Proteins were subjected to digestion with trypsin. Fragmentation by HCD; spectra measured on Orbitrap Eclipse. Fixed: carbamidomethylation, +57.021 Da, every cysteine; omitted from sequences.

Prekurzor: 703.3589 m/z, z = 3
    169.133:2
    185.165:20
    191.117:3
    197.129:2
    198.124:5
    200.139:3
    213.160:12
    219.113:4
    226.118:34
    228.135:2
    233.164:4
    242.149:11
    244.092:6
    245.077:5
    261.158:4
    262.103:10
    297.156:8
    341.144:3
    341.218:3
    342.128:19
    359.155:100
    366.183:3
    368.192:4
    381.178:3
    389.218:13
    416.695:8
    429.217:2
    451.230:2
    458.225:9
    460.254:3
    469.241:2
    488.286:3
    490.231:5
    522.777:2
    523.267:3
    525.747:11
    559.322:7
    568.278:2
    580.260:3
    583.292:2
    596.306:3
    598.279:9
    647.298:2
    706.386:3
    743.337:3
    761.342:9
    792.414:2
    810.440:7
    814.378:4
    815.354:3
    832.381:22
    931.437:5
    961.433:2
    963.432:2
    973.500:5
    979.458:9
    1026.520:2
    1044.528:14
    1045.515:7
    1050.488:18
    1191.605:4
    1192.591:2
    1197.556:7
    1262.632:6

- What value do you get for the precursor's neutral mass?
  2107.055 Da, calculated as (m/z − 1.00728) × 3.

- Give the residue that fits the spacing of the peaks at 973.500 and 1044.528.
  Spacing 71.028 -> alanine (A), residue mass 71.037.

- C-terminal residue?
  Aspartate, D.

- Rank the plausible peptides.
  VLPAQATEYAFAFIQVPQD
Estimated confidence: 0.99

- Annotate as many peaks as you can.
  262.103 → y2
359.155 → y3
458.225 → y4
213.160 → b2
810.440 → b8
973.500 → b9
1044.528 → b10
1191.605 → b11
1262.632 → b12
244.092 → y2-H2O
245.077 → y2-NH3
341.144 → y3-H2O
342.128 → y3-NH3
568.278 → y5-H2O
1026.520 → b10-H2O
185.165 → a2
169.133 → internal-VP-CO
191.117 → internal-AF-CO
197.129 → internal-VP
198.124 → internal-PQ-CO
200.139 → internal-QV-CO
219.113 → internal-AF
226.118 → internal-PQ
228.135 → internal-QV
233.164 → internal-FI-CO
242.149 → internal-IQ
261.158 → internal-FI
297.156 → internal-PAQ
341.218 → internal-IQV
366.183 → internal-FAF
368.192 → internal-PAQA
389.218 → internal-FIQ
460.254 → internal-AFIQ
469.241 → internal-PAQAT
488.286 → internal-FIQV
598.279 → internal-PAQATE

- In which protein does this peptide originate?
  Staphylococcal nuclease domain-containing protein (Snd1, A0A9J7JA06), residues 799 to 817; number of other genes with the same peptide: 1.

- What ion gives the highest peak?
  Assignment for m/z 359.155: y3, i.e. the last 3 residues (PQD), charge 1+.

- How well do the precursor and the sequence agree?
  Theory gives m/z 703.3615; the error is then -3.7 ppm.

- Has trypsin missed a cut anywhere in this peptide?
  Missed sites: 0.